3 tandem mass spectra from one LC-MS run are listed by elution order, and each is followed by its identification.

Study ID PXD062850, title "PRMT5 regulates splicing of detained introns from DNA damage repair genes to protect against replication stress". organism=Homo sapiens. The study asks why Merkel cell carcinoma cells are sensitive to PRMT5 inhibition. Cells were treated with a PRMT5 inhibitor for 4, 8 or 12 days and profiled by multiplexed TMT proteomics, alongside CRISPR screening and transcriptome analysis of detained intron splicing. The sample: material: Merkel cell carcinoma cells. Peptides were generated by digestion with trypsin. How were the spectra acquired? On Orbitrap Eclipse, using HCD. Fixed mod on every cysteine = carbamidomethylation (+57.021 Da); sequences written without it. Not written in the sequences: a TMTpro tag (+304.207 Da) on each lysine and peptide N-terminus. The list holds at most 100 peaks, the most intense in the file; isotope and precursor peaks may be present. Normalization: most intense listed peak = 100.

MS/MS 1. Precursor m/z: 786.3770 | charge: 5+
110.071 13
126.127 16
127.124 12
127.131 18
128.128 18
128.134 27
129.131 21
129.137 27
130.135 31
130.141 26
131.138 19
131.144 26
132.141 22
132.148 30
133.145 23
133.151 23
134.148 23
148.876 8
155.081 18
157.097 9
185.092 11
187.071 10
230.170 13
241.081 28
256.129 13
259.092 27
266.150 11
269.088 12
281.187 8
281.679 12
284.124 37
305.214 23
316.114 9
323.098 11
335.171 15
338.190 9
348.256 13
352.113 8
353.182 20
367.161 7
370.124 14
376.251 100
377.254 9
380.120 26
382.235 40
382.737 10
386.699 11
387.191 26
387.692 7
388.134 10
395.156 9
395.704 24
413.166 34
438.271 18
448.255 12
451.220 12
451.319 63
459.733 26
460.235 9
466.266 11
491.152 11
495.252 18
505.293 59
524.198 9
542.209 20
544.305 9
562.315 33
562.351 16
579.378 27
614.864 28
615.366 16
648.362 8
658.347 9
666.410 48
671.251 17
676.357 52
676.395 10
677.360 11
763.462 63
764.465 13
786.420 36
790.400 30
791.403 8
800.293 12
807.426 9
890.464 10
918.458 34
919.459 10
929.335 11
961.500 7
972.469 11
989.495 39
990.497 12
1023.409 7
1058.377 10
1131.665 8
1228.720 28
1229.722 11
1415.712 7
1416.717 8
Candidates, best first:
1. AEGNNQAPGEEEEEEEEATNTHPPASLPSQK, probability 0.90
Fragment matches: y1 (451.32), y2 (579.38), y3 (666.41), y4 (763.46), y4++ (382.24), y8 (1131.67), y9 (1228.72), y9++ (614.86), b1 (376.25), b2 (505.29), b3 (562.32), b4 (676.36), b5 (790.40), b6 (918.46), b7 (989.50), y2-NH3 (562.35), y2-NH3++ (281.68), b3-H2O (544.31), b4-H2O (658.35), b7-NH3 (972.47), a1 (348.26), a4 (648.36), a6 (890.46), a7 (961.50), int PG (155.08), int PS-CO (157.10), int PS (185.09), int EG (187.07), int EE-H2O (241.08), int PAS (256.13), int EE (259.09), int PPA (266.15), int PGE (284.12), int GEE (316.11), int PPAS (353.18), int EEE-H2O (370.12), int EEE (388.13), int PGEE (413.17), int PPASL (466.27), int PGEEE (542.21), int PGEEEE (671.25), imm(H) (110.07), whole tag (305.21), reporter ion (126.13), reporter ion (127.12), reporter ion (127.13), reporter ion (128.13), reporter ion (128.13), reporter ion (129.13), reporter ion (129.14), reporter ion (130.14), reporter ion (130.14), reporter ion (131.14), reporter ion (131.14), reporter ion (132.14), reporter ion (132.15), reporter ion (133.15), reporter ion (133.15), reporter ion (134.15), b1 13C (377.25), y4++ 13C (382.74), y9++ 13C (615.37), b4 13C (677.36), y4 13C (764.47), b5 13C (791.40), b6 13C (919.46), b7 13C (990.50), y9 13C (1229.72)

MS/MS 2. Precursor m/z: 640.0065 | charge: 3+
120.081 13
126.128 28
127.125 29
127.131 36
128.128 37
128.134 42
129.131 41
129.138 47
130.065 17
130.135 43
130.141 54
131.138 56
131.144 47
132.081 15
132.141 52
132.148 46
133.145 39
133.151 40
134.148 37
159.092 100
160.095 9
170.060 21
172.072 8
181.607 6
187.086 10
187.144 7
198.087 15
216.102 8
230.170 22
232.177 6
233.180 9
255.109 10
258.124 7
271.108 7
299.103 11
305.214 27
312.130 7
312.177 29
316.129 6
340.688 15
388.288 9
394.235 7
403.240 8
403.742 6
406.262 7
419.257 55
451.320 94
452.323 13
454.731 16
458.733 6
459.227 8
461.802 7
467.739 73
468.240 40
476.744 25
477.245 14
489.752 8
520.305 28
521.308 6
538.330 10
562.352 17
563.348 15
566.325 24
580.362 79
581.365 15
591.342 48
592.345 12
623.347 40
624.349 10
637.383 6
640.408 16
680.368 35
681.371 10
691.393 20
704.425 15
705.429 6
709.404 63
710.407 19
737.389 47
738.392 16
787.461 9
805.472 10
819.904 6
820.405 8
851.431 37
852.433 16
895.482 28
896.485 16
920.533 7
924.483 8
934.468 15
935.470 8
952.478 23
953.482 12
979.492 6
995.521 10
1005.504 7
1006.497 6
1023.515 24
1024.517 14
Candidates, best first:
1. NFGGGNTAWEEK, probability 0.99
Fragment matches: y1 (451.32), y2 (580.36), y3 (709.40), y4 (895.48), b1 (419.26), b2 (566.33), b3 (623.35), b4 (680.37), b5 (737.39), b6 (851.43), b7 (952.48), b8 (1023.52), y2-H2O (562.35), y3-H2O (691.39), b7-H2O (934.47), b8-H2O (1005.50), a2 (538.33), a7 (924.48), a8 (995.52), int GN (172.07), int AW (258.12), int WE (316.13), imm(F) (120.08), imm(W) (159.09), whole tag (305.21), reporter ion (126.13), reporter ion (127.13), reporter ion (127.13), reporter ion (128.13), reporter ion (128.13), reporter ion (129.13), reporter ion (129.14), reporter ion (130.14), reporter ion (130.14), reporter ion (131.14), reporter ion (131.14), reporter ion (132.14), reporter ion (132.15), reporter ion (133.15), reporter ion (133.15), reporter ion (134.15), imm(W) 13C (160.10), y1 13C (452.32), y2 13C (581.37), b3 13C (624.35), b4 13C (681.37), y3 13C (710.41), b5 13C (738.39), b6 13C (852.43), y4 13C (896.49), b7-H2O 13C (935.47), b7 13C (953.48), b8 13C (1024.52)

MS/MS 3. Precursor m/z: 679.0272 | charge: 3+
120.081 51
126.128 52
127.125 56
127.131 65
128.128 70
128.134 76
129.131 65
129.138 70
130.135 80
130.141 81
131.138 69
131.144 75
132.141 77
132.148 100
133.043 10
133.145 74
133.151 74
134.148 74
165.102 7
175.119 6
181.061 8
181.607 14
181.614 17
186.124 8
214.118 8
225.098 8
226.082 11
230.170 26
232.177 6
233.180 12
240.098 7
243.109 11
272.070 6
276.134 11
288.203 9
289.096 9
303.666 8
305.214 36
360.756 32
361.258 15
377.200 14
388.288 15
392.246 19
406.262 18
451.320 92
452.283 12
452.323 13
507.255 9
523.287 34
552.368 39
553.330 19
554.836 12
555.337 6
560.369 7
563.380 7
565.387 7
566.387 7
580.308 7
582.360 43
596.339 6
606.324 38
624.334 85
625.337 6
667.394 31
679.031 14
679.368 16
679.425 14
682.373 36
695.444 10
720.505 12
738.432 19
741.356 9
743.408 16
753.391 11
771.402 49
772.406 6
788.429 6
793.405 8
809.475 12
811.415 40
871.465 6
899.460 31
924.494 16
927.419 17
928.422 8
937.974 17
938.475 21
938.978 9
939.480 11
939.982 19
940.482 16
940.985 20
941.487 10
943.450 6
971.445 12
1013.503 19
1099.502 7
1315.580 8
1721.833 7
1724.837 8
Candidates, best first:
1. FCEADVSSDLRK, probability 0.90
Fragment matches: y1 (451.32), y3 (720.51), y3++ (360.76), y7++ (554.84), b1 (452.28), b3 (741.36), b5 (927.42), b9 (1315.58), precursor+++ (679.03), imm(F) (120.08), imm(C(cam)) (133.04), whole tag (305.21), reporter ion (126.13), reporter ion (127.13), reporter ion (127.13), reporter ion (128.13), reporter ion (128.13), reporter ion (129.13), reporter ion (129.14), reporter ion (130.14), reporter ion (130.14), reporter ion (131.14), reporter ion (131.14), reporter ion (132.14), reporter ion (132.15), reporter ion (133.15), reporter ion (133.15), reporter ion (134.15), y3++ 13C (361.26), y1 13C (452.32), y7++ 13C (555.34), precursor+++ 13C (679.37), b5 13C (928.42)